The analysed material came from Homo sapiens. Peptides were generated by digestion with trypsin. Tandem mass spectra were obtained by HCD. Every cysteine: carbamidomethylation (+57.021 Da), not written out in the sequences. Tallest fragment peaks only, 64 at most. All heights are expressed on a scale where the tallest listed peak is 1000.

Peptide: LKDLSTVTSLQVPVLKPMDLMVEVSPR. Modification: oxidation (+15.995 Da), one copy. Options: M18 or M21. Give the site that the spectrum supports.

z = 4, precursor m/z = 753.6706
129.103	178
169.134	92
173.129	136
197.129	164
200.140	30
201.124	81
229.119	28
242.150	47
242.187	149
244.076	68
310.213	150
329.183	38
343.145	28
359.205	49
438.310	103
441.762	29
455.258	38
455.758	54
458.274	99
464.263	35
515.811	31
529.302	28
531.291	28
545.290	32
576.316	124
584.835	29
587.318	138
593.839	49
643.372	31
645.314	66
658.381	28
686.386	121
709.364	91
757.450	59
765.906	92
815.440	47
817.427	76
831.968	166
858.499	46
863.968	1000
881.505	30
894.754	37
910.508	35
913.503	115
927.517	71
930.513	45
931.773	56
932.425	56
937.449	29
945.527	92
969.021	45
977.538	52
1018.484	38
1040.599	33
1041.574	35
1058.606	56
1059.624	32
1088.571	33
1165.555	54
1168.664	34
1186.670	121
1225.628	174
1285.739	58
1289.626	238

When tested against y7 at 817.427 and y8 at 930.513, the placement at M18 holds and the placement at M21 does not. The site is M18, and the peptide is written LKDLSTVTSLQVPVLKPM[Oxidation]DLMVEVSPR.

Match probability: 99%
Annotated peaks: internal VP-CO 169.134, internal LS-CO 173.129, internal VP 197.129, internal LS 201.124, internal DL 229.119, internal LQ 242.150, b2 242.187, internal PVL 310.213, internal SLQ 329.183, y3 359.205, internal PVLK 438.310, y4 458.274, b9-H2O++ 464.263, y15+++ 576.316, b11-H2O++ 584.835, y5 587.318, b11++ 593.839, b12++ 643.372, y11++ 645.314, b6 658.381, y6 686.386, y12++ 709.364, b7 757.450, y13++ 765.906, y14++ 815.440, y7 817.427, y15-CH4SO++ 831.968, b8 858.499, y15++ 863.968, y16-CH4SO++ 881.505, y16++ 913.503, b9-H2O 927.517, y8 930.513, b9 945.527, y17-NH3++ 969.021, y17++ 977.538, b10-H2O 1040.599, b19++ 1041.574, b10 1058.606, b11-H2O 1168.664, b11 1186.670, y11-CH4SO 1225.628, b12 1285.739, y11 1289.626